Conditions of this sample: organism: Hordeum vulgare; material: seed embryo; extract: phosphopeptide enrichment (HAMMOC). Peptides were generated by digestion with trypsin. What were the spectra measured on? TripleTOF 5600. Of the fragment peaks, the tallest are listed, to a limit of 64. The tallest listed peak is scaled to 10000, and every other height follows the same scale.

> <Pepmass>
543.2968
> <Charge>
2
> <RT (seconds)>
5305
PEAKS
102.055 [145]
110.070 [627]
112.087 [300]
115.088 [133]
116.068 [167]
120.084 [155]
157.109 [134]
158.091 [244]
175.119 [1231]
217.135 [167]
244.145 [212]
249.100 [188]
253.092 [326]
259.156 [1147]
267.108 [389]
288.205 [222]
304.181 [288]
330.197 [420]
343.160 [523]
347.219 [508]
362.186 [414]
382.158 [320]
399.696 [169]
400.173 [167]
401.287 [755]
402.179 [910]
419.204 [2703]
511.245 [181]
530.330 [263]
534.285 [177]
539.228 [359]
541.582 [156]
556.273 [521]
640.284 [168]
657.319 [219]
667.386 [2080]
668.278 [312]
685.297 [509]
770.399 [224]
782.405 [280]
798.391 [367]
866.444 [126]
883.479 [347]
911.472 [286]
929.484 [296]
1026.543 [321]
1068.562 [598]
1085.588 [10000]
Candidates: {"RFDHELIR": 0.99}
Modified residues: none
Chemical formula: C48H76N16O13
Theoretical neutral mass: 1084.5778 Da
Precursor error: +1.2 ppm
Share of listed intensity explained: 82%
Cleavages seen: 7 of 7
Order not fixed by the main ion series: none
Fragment ions: 102.055 -> immonium E | 110.070 -> immonium H | 112.087 -> immonium R-NH3 | 157.109 -> y1-H2O+ | 158.091 -> y1-NH3+ | 175.119 -> y1+ | 249.100 -> internal HE-H2O | 253.092 -> internal DH | 267.108 -> internal HE | 288.205 -> y2+ | 304.181 -> b2+ | 343.160 -> b5++ | 399.696 -> b6++ | 401.287 -> y3+ | 402.179 -> b3-NH3+ | 419.204 -> b3+ | 530.330 -> y4+ | 534.285 -> prec-H2O++ | 539.228 -> b4-NH3+ | 556.273 -> b4+ | 667.386 -> y5+ | 668.278 -> b5-NH3+ | 685.297 -> b5+ | 770.399 -> a6+ | 782.405 -> y6+ | 798.391 -> b6+ | 883.479 -> a7+ | 911.472 -> b7+ | 929.484 -> y7+ | 1085.588 -> prec+